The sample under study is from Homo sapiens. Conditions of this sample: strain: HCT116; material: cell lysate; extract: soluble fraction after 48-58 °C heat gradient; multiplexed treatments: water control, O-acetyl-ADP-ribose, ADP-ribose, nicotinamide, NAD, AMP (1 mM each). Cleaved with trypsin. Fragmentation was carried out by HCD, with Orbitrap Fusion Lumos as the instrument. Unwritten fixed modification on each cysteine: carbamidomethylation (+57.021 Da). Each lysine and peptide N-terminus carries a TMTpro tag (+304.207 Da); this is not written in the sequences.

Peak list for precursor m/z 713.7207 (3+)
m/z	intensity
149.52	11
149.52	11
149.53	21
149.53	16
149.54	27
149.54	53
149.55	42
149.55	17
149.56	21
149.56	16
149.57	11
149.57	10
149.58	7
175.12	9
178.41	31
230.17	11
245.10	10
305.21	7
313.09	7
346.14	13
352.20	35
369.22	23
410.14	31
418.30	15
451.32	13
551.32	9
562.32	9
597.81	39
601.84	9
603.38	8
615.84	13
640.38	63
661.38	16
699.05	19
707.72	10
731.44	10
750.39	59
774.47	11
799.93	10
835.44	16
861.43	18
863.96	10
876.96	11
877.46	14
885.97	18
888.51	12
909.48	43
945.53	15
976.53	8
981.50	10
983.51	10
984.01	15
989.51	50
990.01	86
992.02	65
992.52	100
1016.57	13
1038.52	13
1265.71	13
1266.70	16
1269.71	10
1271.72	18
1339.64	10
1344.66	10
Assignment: IGQQVDREPGDVATPPR
Est. probability: 99%
Close rivals: none found
Theoretical neutral mass: 2138.1405 Da; Precursor mass error: -0.1 ppm; Matched intensity: 34%; Backbone bonds with an ion: 11 of 16; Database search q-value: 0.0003; Protein's organism: Homo sapiens; Precursor neutral mass: 2138.140 Da; Residues whose order the peaks leave open: G2-Q3, V5-D6, P9-D11
Interpreted peaks: 175.12 = y1 | 305.21 = whole tag | 352.20 = y3-NH3 | 369.22 = y3 | 418.30 = b1 | 551.32 = b7^2 | 597.81 = y11^2 | 603.38 = b3 | 615.84 = b8^2 | 640.38 = y6 | 707.72 = p-H2O^3 | 731.44 = b4 | 750.39 = b11^2 | 799.93 = b12^2 | 835.44 = b13^2 | 861.43 = y16^2 | 876.96 = b14-H2O^2 | 877.46 = b14-NH3^2 | 885.97 = b14^2 | 909.48 = y9 | 945.53 = b6 | 1038.52 = y10